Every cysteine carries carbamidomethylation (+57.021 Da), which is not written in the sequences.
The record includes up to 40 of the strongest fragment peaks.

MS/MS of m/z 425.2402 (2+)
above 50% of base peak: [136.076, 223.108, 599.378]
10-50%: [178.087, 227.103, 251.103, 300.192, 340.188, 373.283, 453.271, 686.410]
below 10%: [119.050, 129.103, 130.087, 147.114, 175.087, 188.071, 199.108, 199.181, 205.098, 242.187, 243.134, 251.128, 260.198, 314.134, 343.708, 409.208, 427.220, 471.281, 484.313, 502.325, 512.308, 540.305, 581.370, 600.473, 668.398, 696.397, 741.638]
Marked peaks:
m/z 129.103: y(1)-H2O
m/z 130.087: y(1)-NH3
m/z 136.076: imm Y
m/z 147.114: y(1)
m/z 199.108: internal PE-CO
m/z 223.108: a(2)
m/z 227.103: internal PE
m/z 242.187: y(2)-H2O
m/z 243.134: internal EL
m/z 251.103: b(2)
m/z 260.198: y(2)
m/z 300.192: y(5)++
m/z 314.134: internal SPE
m/z 340.188: internal PEL
m/z 343.708: y(6)++
m/z 373.283: y(3)
m/z 427.220: internal SPEL
m/z 453.271: internal PELL
m/z 484.313: y(4)-H2O
m/z 502.325: y(4)
m/z 581.370: y(5)-H2O
m/z 599.378: y(5)
m/z 668.398: y(6)-H2O
m/z 686.410: y(6)
Proposed sequence: YSPELLK (almost certain, 99%)
Molecular formula: C40H64N8O12
Calculated mass: 848.4644 Da
Intensity explained: 91%
Bond coverage: 6 of 6
From protein: Integral membrane protein GPR137B (GPR137B, O60478)
Precursor neutral mass: 848.466 Da

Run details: Taxon: Homo sapiens. Proteins were proteolysed with trypsin. For these spectra the fragmentation method was HCD.